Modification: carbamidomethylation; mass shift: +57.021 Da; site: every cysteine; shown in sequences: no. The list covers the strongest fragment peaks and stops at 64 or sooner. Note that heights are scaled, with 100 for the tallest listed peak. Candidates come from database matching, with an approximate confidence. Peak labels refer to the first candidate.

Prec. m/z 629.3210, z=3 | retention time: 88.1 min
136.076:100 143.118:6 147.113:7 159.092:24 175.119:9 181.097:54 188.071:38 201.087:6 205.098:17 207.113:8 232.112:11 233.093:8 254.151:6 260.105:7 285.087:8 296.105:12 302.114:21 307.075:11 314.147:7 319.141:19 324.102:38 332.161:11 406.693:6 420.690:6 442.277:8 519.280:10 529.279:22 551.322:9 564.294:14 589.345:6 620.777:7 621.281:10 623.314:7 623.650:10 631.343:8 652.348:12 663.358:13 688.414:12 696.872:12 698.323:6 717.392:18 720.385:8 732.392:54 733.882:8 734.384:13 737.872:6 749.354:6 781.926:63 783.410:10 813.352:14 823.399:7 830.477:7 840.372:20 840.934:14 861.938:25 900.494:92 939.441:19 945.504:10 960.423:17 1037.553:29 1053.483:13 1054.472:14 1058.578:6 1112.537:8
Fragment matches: 136.076 imm(Y); 900.494 y8; 781.926 y14++; 732.392 y13++; 324.102 b2; 1037.553 y9; 861.938 y15++; 688.414 y6; 296.105 a2; 696.872 y12++; 232.112 internal CV-CO; 519.280 y9++; 623.650 precursor-H2O+++ isotope; 175.119 y1; 631.343 y11-NH3++; 442.277 y4; 623.314 precursor-H2O+++; 260.105 internal CV; 314.147 internal ANQ; 589.345 y5
ID: YCVANQLHPDVFPAVR, probability 99%
Modified residues: only the fixed ones
Calculated mass: 1884.9305 Da
Precursor mass error: +5.7 ppm
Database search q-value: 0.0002
Protein match: Sphingosine-1-phosphate lyase (DPL1, Q05567)
Protein positions: 191-206
Measured neutral mass: 1884.941 Da
Residues whose order the peaks leave open: N5-L7, P9-D10, P13-V15

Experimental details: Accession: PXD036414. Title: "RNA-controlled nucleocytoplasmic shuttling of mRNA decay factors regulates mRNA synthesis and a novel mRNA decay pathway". The origin of the sample is Saccharomyces cerevisiae. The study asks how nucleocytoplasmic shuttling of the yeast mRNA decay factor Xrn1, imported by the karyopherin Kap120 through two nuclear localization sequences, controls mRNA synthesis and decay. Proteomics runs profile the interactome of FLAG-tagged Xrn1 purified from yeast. Sample conditions: treatment: anti-FLAG pull-down (bait Xrn1-FLAG); extract: SDS-PAGE in-gel tryptic digest. Proteins were digested with trypsin. Acquired on Q Exactive with HCD.